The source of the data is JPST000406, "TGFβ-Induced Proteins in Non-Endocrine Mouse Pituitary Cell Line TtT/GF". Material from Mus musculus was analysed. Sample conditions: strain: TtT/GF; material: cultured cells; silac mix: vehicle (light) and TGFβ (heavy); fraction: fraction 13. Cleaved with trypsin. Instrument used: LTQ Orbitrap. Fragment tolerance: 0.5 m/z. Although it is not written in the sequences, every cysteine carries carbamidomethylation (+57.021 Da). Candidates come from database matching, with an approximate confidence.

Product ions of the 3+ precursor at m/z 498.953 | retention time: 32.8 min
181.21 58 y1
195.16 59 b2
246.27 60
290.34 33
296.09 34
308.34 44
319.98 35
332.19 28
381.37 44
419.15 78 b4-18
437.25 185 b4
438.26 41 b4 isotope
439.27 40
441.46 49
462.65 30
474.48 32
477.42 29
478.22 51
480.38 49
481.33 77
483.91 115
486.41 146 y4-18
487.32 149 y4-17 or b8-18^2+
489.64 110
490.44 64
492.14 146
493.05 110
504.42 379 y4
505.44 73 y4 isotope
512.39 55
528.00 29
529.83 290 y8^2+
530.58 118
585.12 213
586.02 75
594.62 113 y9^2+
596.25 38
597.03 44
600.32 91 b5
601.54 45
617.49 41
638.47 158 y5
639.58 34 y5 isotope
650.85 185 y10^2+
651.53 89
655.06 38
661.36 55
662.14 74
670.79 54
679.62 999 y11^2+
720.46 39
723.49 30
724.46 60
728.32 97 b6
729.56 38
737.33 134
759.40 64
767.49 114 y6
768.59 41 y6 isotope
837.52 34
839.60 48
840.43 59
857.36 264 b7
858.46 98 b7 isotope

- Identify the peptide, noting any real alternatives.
  HGIEYQEK[Label:13C(6)]PLLR[Label:13C(6)], 0.99

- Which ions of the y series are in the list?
  y1, y4, y5, y6, y8, y9, y10 and y11.